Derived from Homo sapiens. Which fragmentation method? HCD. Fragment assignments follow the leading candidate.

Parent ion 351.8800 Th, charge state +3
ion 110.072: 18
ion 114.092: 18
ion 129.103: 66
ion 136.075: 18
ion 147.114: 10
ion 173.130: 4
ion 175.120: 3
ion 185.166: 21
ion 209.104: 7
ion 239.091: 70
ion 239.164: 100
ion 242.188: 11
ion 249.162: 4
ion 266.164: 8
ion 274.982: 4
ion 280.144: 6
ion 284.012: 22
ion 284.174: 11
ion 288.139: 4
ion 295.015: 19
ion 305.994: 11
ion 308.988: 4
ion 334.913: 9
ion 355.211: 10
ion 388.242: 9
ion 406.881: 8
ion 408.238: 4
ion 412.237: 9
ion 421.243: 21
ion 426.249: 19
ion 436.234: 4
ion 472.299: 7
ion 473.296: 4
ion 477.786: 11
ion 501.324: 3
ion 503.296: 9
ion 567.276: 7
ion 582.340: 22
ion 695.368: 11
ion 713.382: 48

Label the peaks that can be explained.
147.114: y1 +K
284.174: y2 +H
355.211: y3 +A
426.249: y4 +A
582.340: y6 +GV
713.382: y7 +M
421.243: y8++ +K
477.786: y9++ +I
472.299: b4
129.103: y1-H2O
266.164: y2-H2O
408.238: y4-H2O
185.166: a2
280.144: int AAH
288.139: int MGV
110.072: immonium H

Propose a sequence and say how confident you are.
VIKMGVAAHK
Assignment confidence: 90%